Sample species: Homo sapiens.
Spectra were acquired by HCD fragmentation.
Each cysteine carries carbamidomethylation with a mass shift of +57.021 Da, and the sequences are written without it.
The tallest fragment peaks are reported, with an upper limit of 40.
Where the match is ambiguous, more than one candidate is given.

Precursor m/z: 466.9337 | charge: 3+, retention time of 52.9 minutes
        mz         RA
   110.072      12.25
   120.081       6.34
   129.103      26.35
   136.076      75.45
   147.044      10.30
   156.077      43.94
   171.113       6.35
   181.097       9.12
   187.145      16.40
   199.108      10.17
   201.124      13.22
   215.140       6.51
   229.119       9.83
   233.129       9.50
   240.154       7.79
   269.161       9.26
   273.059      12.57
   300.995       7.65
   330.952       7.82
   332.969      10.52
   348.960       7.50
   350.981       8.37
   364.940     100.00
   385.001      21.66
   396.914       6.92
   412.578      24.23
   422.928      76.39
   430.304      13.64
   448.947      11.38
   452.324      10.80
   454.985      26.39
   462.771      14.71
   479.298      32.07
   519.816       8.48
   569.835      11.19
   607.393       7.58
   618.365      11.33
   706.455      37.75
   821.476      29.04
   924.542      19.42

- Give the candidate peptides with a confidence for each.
  YPTISMVKPLLH - almost certain, 99%

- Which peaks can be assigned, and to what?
  - y1, 156.077
- y2, 269.161
- y4, 479.298
- y4++, 240.154
- y5, 607.393
- y6, 706.455
- y8, 924.542
- y8++, 462.771
- y10++, 569.835
- y11++, 618.365
- y11+++, 412.578
- a2, 233.129
- internal-KPLL, 452.324
- Imm-H, 110.072
- Imm-Y, 136.076